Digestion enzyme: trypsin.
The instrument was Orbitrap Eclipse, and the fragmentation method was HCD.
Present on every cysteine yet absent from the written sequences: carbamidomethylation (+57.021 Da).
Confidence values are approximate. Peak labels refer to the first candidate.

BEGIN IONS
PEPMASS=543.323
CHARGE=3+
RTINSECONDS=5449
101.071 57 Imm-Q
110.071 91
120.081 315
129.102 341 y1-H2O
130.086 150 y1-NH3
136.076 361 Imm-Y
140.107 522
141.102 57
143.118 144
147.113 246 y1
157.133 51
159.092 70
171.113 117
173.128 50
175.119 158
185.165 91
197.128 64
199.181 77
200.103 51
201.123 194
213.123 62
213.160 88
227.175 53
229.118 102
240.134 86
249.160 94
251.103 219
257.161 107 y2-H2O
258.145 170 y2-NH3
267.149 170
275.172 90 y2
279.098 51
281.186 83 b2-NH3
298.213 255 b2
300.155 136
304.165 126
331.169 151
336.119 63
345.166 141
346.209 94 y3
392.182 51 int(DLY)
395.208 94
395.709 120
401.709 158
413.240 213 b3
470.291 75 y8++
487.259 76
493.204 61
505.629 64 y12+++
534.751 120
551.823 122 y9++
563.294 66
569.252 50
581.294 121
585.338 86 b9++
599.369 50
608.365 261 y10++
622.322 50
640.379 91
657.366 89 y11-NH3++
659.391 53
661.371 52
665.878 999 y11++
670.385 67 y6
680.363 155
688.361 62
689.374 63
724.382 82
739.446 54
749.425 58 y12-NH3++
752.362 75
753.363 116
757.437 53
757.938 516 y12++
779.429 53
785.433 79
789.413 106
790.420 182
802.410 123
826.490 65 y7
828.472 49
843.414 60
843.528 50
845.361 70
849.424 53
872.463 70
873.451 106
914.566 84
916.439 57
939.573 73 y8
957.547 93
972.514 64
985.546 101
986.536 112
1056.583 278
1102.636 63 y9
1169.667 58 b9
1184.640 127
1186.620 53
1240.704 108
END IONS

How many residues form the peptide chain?
Its length is 13 residues.

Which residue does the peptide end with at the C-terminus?
Lysine (K)

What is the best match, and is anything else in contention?
LK(prop)DLYIRPNIAQK
Confidence: probable